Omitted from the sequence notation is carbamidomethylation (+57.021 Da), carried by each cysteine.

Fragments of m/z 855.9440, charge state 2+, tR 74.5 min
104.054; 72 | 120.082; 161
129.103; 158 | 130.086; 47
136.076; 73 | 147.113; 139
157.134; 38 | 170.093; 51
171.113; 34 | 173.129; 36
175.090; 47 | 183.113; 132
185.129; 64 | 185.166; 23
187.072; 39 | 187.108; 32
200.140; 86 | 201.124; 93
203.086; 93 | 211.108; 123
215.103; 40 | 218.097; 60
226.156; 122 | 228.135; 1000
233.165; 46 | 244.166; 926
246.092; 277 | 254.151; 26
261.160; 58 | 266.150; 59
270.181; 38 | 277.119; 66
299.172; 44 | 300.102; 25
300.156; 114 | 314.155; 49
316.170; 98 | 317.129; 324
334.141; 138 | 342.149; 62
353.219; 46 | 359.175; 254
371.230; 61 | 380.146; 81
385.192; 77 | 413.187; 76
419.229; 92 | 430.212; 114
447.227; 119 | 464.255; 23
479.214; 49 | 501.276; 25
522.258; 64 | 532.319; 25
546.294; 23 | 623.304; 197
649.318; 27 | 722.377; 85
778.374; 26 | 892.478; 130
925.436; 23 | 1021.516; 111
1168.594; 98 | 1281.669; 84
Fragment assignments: 147.113 is y1+ +K, 244.166 is y2+ +P, 522.258 is y4+ +YD, 623.304 is y5+ +T, 722.377 is y6+ +V, 892.478 is y8+ +GL, 1021.516 is y9+ +E, 1168.594 is y10+ +F, 1281.669 is y11+ +L, 228.135 is b2+ +IN, 359.175 is b3+ +M, 430.212 is b4+ +A, 129.103 is y1-H2O+, 130.086 is y1-NH3+, 226.156 is y2-H2O+, 211.108 is b2-NH3+, 342.149 is b3-NH3+, 413.187 is b4-NH3+, 200.140 is a2+, 157.134 is AL-CO internal, 171.113 is GL internal, 173.129 is VT-CO internal, 175.090 is MA-CO internal, 183.113 is VT-H2O internal, 185.129 is AL internal, 187.072 is EG internal, 201.124 is VT internal, 203.086 is MA internal, 218.097 is NM-CO internal, 233.165 is LF-CO internal, 246.092 is NM internal, 261.160 is LF internal, 270.181 is GLV internal, 277.119 is FE internal, 300.156 is EGL internal, 316.170 is MAL internal, 317.129 is NMA internal, 334.141 is FEG internal, 371.230 is GLVT internal, 380.146 is TYD internal, 447.227 is LFEG internal, 479.214 is VTYD internal, 104.054 is immonium M, 120.082 is immonium F, 136.076 is immonium Y
Leading candidate: INMALFEGLVTYDPK
Assignment confidence: 99%
PTMs: none
Chemical formula: C79H123N17O23S
Monoisotopic mass: 1709.8698 Da
Intensity explained: 90%
Backbone bonds with an ion: 11 of 14
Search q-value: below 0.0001
Neutral mass: 1709.873 Da
Residues whose order the peaks leave open: I1-N2, G8-L9, Y12-D13

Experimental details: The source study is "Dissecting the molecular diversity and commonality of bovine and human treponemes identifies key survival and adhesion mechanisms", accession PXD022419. Conditions of this sample: material: cell pellet. The sample was digested using trypsin. MS instrument: Q Exactive.